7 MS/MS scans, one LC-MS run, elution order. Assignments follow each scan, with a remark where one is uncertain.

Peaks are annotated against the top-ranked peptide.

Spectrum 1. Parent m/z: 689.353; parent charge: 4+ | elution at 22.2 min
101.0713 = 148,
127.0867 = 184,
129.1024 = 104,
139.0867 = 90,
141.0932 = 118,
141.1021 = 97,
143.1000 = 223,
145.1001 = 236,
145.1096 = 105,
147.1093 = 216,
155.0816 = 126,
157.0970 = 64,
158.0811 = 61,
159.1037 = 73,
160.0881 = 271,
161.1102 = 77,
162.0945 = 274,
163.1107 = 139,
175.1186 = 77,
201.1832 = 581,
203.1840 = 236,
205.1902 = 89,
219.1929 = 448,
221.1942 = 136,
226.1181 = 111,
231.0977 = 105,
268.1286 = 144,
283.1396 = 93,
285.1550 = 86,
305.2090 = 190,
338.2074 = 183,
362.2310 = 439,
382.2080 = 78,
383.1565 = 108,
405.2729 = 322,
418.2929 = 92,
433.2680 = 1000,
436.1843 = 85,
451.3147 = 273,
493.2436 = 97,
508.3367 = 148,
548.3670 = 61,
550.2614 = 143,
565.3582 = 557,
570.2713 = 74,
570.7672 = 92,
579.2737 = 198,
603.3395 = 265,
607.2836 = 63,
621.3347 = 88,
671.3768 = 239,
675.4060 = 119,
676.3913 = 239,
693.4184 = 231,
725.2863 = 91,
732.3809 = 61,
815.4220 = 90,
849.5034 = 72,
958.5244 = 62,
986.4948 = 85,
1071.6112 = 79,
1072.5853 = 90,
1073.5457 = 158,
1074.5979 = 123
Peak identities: 101.0713 -> immonium Q; 268.1286 -> int. P(+15.99)GP; 283.1396 -> int. QGP; 285.1550 -> int. QGV; 305.2090 -> cleaved tag; 362.2310 -> b1; 382.2080 -> int. PQGV; 383.1565 -> int. P(+15.99)GPD; 405.2729 -> a2; 433.2680 -> b2; 451.3147 -> y1; 508.3367 -> y2; 550.2614 -> int. PP(+15.99)GPQG; 565.3582 -> y3; 603.3395 -> b4; 671.3768 -> y11^2; 675.4060 -> y4-H2O; 676.3913 -> y4-NH3; 693.4184 -> y4; 815.4220 -> b6; 849.5034 -> y6; 986.4948 -> b8; 1074.5979 -> y8
Peptide call: (+304.21)-GAP(+15.99)GPDGNNGAQGPP(+15.99)GPQGVQGGK(+304.21)
Confidence: 35%

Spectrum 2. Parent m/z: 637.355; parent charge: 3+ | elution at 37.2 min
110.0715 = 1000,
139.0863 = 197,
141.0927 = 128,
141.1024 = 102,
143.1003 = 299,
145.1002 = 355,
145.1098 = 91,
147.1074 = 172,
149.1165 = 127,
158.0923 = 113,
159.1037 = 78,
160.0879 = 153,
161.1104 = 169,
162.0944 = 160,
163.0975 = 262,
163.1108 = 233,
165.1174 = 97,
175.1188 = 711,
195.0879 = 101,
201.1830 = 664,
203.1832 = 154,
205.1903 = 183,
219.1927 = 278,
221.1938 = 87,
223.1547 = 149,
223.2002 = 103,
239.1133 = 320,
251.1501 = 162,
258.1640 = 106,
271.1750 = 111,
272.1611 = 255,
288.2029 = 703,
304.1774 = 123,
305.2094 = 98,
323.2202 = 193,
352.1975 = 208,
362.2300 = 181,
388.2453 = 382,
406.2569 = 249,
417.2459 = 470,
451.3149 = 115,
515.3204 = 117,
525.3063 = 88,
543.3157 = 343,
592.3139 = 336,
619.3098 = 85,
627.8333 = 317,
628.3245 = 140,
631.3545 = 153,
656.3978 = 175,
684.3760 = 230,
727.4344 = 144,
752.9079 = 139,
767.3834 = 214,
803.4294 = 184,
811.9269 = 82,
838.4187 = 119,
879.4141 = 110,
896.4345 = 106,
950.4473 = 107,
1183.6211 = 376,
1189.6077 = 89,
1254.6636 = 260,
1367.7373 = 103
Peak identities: 158.0923 -> y1-NH3; 175.1188 -> y1; 271.1750 -> y2-NH3; 272.1611 -> y5^2; 305.2094 -> cleaved tag; 525.3063 -> y5-H2O; 543.3157 -> y5; 656.3978 -> y6; 727.4344 -> y7; 896.4345 -> b5
Peptide call: (+304.21)-MEALM(+15.99)ARGALTGPLR picked at isotope +3
Confidence: 40%
Competing matches: (+304.21)-M(+15.99)EALMARGALTGPLR picked at isotope +3 (confidence 30%)
Too few site-determining ions to place the modification firmly.

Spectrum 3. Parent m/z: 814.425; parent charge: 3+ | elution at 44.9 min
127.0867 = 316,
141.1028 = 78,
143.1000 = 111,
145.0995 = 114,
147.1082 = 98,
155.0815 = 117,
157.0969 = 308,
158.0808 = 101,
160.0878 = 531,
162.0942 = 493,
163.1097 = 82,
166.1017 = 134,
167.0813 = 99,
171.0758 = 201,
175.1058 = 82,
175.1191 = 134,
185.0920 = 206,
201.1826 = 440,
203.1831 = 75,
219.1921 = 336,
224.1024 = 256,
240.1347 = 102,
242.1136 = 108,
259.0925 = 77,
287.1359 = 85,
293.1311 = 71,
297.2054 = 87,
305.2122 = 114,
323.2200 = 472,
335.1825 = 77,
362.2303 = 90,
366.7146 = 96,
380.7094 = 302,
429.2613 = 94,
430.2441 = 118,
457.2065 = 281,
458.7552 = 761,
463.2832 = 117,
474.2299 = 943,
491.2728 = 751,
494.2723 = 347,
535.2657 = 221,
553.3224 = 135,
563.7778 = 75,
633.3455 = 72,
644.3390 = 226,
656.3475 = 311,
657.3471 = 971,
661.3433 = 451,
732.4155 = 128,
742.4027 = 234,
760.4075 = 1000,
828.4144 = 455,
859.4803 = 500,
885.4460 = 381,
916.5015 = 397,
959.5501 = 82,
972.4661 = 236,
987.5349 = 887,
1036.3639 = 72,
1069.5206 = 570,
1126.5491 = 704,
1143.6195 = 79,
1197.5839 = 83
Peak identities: 127.0867 -> int. GP-CO; 155.0815 -> int. GP; 157.0969 -> int. GV; 167.0813 -> int. PS-H2O; 171.0758 -> int. P(+15.99)G; 175.1191 -> y1; 185.0920 -> int. PS; 224.1024 -> int. GPS-H2O; 242.1136 -> int. GPS; 287.1359 -> y2-NH3; 305.2122 -> cleaved tag; 362.2303 -> b1; 457.2065 -> y4-NH3; 463.2832 -> a2; 474.2299 -> y4; 491.2728 -> b2; 535.2657 -> y11^2; 563.7778 -> y12^2; 633.3455 -> a4; 644.3390 -> y6; 661.3433 -> b4; 732.4155 -> a5; 742.4027 -> b5-H2O; 760.4075 -> b5; 828.4144 -> y8; 859.4803 -> b6; 885.4460 -> y9; 916.5015 -> b7; 959.5501 -> a8; 972.4661 -> y10; 987.5349 -> b8; 1069.5206 -> y11; 1126.5491 -> y12; 1143.6195 -> b10; 1197.5839 -> y13
Peptide call: (+304.21)-GEP(+15.99)GVVGAVGTAGPSGPSGLP(+15.99)GER
Confidence: 75%

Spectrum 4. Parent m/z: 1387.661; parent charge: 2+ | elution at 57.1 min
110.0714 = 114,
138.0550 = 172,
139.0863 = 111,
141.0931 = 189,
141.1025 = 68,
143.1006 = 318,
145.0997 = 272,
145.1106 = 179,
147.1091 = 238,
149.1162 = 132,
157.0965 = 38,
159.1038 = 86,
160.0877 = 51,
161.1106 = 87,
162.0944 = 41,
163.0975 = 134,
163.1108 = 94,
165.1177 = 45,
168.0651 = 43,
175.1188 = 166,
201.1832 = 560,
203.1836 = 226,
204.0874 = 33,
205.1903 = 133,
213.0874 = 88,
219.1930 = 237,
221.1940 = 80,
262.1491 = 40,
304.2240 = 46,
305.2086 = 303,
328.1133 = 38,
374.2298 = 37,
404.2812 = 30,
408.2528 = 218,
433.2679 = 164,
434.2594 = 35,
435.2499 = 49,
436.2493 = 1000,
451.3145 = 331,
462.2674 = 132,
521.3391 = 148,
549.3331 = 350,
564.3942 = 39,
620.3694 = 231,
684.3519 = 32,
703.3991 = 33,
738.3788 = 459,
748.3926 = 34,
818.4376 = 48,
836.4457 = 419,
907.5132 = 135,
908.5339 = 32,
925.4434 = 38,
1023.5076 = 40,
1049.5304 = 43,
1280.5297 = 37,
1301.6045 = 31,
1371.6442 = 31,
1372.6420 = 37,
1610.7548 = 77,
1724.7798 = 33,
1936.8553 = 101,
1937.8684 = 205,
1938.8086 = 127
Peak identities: 110.0714 -> immonium H; 175.1188 -> y1; 262.1491 -> y2; 305.2086 -> cleaved tag; 328.1133 -> int. DPD; 408.2528 -> a1; 436.2493 -> b1; 462.2674 -> y4; 521.3391 -> a2; 549.3331 -> b2; 620.3694 -> b3; 703.3991 -> b4-H2O; 738.3788 -> y6; 818.4376 -> b5-H2O; 836.4457 -> b5; 1023.5076 -> y9; 1371.6442 -> y12; 1372.6420 -> y12+i; 1724.7798 -> y15; 1936.8553 -> y17; 1937.8684 -> y17+i
Peptide call: (+304.21)-MIATDPDDTHAYNVADFESLSR picked at isotope +2
Confidence: 95%
Bond coverage: 11 of 21; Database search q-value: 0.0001; Residues whose order the peaks leave open: T4-D5, P6-D7, D8-H10, A11-N13, V14-D16, F17-E18, S19-L20

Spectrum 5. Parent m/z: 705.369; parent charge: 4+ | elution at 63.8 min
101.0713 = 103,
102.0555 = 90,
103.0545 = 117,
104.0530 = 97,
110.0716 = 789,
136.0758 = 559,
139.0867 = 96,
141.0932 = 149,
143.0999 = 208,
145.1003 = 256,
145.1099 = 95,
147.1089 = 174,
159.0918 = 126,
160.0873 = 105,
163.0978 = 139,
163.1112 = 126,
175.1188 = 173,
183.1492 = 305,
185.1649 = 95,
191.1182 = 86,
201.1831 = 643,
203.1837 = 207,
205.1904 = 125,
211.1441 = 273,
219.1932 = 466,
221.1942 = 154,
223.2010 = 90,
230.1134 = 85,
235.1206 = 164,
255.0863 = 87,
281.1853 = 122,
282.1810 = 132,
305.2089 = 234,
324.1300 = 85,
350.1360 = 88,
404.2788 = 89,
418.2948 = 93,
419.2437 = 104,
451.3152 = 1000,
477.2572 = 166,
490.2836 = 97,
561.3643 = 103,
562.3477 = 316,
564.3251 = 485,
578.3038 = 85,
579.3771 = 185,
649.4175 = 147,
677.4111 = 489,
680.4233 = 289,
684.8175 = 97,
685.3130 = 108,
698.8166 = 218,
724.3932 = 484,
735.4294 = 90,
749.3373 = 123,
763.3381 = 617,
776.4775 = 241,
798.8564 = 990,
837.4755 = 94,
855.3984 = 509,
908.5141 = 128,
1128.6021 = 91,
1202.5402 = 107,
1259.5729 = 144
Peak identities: 101.0713 -> immonium Q; 102.0555 -> immonium E; 104.0530 -> immonium M; 110.0716 -> immonium H; 282.1810 -> int. ALP; 324.1300 -> int. GHE; 451.3152 -> y1; 477.2572 -> b2; 561.3643 -> y2-H2O; 562.3477 -> y2-NH3; 578.3038 -> b3; 579.3771 -> y2; 680.4233 -> y3; 698.8166 -> b10^2; 763.3381 -> b11^2; 798.8564 -> b12^2; 855.3984 -> b13^2; 1202.5402 -> b8; 1259.5729 -> b9
Peptide call: (+304.21)-GDTFSC(+57.02)MVGHEALPLAFTQK(+304.21) picked at isotope +1
Confidence: 99%
Bond coverage: 11 of 19; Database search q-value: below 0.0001; Residues whose order the peaks leave open: G1-D2, F4-V8, P14-F17

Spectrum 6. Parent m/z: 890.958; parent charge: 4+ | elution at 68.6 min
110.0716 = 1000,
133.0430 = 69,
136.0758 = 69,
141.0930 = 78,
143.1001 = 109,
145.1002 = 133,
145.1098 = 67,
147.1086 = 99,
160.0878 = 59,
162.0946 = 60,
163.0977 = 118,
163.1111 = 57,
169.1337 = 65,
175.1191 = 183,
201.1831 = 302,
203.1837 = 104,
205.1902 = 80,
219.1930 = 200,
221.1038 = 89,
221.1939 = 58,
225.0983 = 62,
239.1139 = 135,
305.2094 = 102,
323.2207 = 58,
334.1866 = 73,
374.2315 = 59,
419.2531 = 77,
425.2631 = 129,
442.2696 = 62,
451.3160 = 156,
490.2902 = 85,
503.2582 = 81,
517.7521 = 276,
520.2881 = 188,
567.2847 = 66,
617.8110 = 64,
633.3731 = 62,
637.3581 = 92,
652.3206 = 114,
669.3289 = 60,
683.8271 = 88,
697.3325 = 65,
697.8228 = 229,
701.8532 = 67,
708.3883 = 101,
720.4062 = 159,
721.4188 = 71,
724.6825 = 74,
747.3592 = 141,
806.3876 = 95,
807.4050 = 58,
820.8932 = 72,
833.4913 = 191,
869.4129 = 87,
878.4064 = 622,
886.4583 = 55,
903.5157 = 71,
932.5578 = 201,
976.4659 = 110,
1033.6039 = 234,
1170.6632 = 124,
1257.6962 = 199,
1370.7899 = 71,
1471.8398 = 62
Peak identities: 110.0716 -> immonium H; 133.0430 -> immonium C(cam); 175.1191 -> y1; 221.1038 -> int. HT-H2O; 225.0983 -> int. SH; 239.1139 -> int. HT; 334.1866 -> int. PVH; 503.2582 -> y4-NH3; 517.7521 -> b6^2; 520.2881 -> y4; 567.2847 -> b7^2; 617.8110 -> b8^2; 633.3731 -> y5; 697.8228 -> b9^2; 708.3883 -> b3; 720.4062 -> y6; 747.3592 -> b10^2; 820.8932 -> b11^2; 833.4913 -> y7; 869.4129 -> b12-H2O^2; 878.4064 -> b12^2; 886.4583 -> p-NH3^4; 932.5578 -> y8; 976.4659 -> b14^2; 1033.6039 -> y9; 1170.6632 -> y10; 1257.6962 -> y11; 1370.7899 -> y12; 1471.8398 -> y13
Peptide call: (+304.21)-SC(+57.02)RPNDVTC(+57.02)VFDPVHTISHTVISLPTFR picked at isotope +1
Confidence: 99%
Bond coverage: 20 of 27; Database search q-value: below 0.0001; Residues whose order the peaks leave open: S1-R3, P4-D6, P13-V14, P25-F27

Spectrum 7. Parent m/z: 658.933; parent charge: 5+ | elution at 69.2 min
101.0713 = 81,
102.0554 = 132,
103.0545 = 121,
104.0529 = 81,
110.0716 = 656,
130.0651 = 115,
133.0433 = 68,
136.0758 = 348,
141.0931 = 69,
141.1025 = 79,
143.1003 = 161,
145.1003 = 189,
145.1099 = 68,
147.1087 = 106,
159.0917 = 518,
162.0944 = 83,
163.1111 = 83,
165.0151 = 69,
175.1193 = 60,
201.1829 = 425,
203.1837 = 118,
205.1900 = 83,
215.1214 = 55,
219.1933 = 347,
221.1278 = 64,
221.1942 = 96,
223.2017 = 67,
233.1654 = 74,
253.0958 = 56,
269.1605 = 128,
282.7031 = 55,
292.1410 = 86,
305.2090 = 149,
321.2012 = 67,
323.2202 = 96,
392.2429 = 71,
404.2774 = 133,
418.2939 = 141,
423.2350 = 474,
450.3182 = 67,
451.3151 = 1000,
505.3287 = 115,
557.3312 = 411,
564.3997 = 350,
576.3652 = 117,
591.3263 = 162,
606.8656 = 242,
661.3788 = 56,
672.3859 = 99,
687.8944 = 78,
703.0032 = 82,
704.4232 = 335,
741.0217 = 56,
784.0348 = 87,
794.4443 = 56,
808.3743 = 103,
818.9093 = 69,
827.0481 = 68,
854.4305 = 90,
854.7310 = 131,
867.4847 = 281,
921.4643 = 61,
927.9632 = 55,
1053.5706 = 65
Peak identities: 102.0554 -> immonium E; 104.0529 -> immonium M; 110.0716 -> immonium H; 133.0433 -> immonium C(cam); 282.7031 -> y2^2; 305.2090 -> cleaved tag; 418.2939 -> b1; 451.3151 -> y1; 557.3312 -> b7^2; 564.3997 -> y2; 606.8656 -> b8^2; 703.0032 -> b15^3; 741.0217 -> b16^3; 784.0348 -> b17^3; 818.9093 -> b11^2; 827.0481 -> b18^3; 854.4305 -> b12^2; 927.9632 -> b13^2; 1053.5706 -> y6-NH3
Peptide call: (+304.21)-LVRPEVDVM(+31.99)C(+57.02)TAFHDNEETFLK(+304.21)
Confidence: 80%

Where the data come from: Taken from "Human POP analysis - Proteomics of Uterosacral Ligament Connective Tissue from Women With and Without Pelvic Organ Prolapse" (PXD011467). Species: Homo sapiens. Cleavage enzyme: trypsin. MS used: Q Exactive.